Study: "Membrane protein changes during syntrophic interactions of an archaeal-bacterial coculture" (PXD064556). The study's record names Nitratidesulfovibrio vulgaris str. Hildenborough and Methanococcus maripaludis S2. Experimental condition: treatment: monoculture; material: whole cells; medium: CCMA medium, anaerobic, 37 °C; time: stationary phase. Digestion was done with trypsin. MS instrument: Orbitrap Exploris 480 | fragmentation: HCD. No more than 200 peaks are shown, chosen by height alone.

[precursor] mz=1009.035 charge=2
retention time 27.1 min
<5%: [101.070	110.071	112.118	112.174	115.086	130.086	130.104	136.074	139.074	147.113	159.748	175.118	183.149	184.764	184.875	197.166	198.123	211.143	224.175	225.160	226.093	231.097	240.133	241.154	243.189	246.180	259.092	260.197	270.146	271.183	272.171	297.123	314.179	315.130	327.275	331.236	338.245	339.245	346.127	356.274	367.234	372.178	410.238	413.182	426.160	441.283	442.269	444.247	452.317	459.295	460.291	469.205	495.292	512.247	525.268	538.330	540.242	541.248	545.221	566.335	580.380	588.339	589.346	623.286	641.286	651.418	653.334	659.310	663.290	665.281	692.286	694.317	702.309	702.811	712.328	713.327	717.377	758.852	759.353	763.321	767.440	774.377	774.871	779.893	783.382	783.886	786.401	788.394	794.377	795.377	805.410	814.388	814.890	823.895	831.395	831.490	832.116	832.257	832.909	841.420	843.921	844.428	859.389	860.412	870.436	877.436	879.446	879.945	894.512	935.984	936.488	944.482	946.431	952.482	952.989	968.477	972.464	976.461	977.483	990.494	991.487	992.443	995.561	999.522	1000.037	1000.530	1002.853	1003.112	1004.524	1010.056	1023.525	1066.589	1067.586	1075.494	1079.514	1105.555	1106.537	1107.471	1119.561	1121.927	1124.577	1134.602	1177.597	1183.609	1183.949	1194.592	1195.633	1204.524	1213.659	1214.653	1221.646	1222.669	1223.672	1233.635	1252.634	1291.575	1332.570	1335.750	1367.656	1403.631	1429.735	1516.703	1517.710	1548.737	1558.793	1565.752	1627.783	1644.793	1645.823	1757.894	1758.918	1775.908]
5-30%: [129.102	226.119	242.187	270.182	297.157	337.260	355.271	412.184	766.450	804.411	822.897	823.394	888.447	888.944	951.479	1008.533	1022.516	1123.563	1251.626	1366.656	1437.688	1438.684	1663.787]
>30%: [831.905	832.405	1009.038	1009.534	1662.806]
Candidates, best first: {"LKIPQADGATAFSEEQALK": "secure"}
Elemental formula: C89H145N23O30
Theoretical neutral mass: 2016.0528 Da
Share of listed intensity explained: 81%
Backbone bonds with an ion: 17 of 18
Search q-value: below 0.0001
Source protein: Carbamoyl phosphate synthase large chain (carB, Q6LYH8)
Neutral mass: 2016.055 Da
Order not fixed by the main ion series: L1-K2
Peak assignments: y1 at 147.113; y2 at 260.197; y3 at 331.236; y4 at 459.295; y5 at 588.339; y6 at 717.377; y7 at 804.411; y8 at 951.479; y9 at 1022.516; y10 at 1123.563; y11 at 1194.592; y12 at 1251.626; y13 at 1366.656; y14 at 1437.688; y15 at 1565.752; y15(2+) at 783.382; y16 at 1662.806; y16(2+) at 831.905; y17 at 1775.908; y17(2+) at 888.447; b2 at 242.187; b3 at 355.271; b4 at 452.317; b5 at 580.380; b6 at 651.418; b7 at 766.450; b9 at 894.512; b10 at 995.561; b11 at 1066.589; b12 at 1213.659; b14 at 1429.735; b15 at 1558.793; b15(2+) at 779.893; b16(2+) at 843.921; b17 at 1757.894; b17(2+) at 879.446; b18(2+) at 935.984; y1-H2O at 129.102; y1-NH3 at 130.086; y4-H2O at 441.283; y4-NH3 at 442.269; y7-H2O at 786.401; y9-H2O at 1004.524; y10-H2O at 1105.555; y10-NH3 at 1106.537; y15-NH3 at 1548.737; y15-H2O(2+) at 774.377; y16-H2O at 1644.793; y16-H2O(2+) at 822.897; y16-NH3(2+) at 823.394; b2-H2O at 224.175; b2-NH3 at 225.160; b3-H2O at 337.260; b3-NH3 at 338.245; b12-H2O at 1195.633; b17-H2O(2+) at 870.436; a3 at 327.275; p-H2O(2+) at 1000.037; p(2+) at 1009.038; int(IP-CO) at 183.149; int(PQ-CO) at 198.123; int(IP) at 211.143; int(PQ) at 226.119; int(EE-CO) at 231.097; int(EE) at 259.092; int(PQA) at 297.157; int(QAD) at 315.130; int(SEE) at 346.127; int(IPQA) at 410.238; int(PQAD) at 412.184; int(PQADG) at 469.205; int(PQADGA) at 540.242; immonium Q at 101.070; y1-H2O 13C at 130.104; b2 13C at 243.189; b3-NH3 13C at 339.245; b3 13C at 356.274; int(PQADGA) 13C at 541.248; y5 13C at 589.346; y15(2+) 13C at 783.886; y7 13C at 805.410; y16-NH3(2+) 13C at 823.895; y16(2+) 13C at 832.405; y16(2+) 13C2 at 832.909; b16(2+) 13C at 844.428; b17(2+) 13C at 879.945; y17(2+) 13C at 888.944; b18(2+) 13C at 936.488; y8 13C at 952.482; p(2+) 13C at 1009.534; y9 13C at 1023.525; b11 13C at 1067.586; b12 13C at 1214.653; y12 13C at 1252.634; y13 13C at 1367.656; y14 13C at 1438.684